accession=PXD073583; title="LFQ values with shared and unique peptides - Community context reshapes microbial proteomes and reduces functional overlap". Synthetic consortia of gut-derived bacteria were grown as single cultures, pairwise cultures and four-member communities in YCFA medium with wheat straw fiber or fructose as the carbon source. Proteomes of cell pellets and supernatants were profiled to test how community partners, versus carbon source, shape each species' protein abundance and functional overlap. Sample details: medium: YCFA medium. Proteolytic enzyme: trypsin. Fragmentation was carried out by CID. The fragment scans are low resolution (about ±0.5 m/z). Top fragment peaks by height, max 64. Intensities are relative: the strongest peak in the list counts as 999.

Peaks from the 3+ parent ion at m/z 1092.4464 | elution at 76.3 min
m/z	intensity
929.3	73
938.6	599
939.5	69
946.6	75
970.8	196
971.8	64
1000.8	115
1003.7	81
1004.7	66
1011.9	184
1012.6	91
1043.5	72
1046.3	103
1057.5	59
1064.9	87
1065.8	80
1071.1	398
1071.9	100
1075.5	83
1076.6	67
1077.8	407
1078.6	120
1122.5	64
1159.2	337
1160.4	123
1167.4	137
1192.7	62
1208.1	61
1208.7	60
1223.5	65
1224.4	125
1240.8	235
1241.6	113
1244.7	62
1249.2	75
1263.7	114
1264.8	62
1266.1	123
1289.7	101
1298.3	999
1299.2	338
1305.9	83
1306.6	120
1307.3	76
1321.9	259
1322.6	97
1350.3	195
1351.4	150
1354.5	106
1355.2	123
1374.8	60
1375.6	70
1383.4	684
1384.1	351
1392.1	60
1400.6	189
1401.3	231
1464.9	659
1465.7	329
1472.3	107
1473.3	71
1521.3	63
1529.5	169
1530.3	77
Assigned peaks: 938.6 [y16++]; 1011.9 [y17++]; 1159.2 [y19++]; 1240.8 [y20++]; 1298.3 [y21++]; 1354.5 [y22++]; 1383.4 [y23++]; 1464.9 [y24++]; 1529.5 [y25++]; 1122.5 [b9]; 1400.6 [b11]; 1208.1 [b20++]; 1289.7 [b21++]; 1077.8 [y18++ or y9]
Likeliest peptide: M[Oxidation]AEYGIDYYMM[Oxidation]PTSDFHNSEYAADFFK
Probability: 75%
Close rivals: M[Oxidation]AEYGIDYYM[Oxidation]MPTSDFHNSEYAADFFK (confidence 25%)
Localization is not certain.
Source protein: Xaa-Pro aminopeptidase (SAMN02745229_03737, A0A1M6EIM7); Organism: Butyrivibrio fibrisolvens; Precursor neutral mass: 3274.317 Da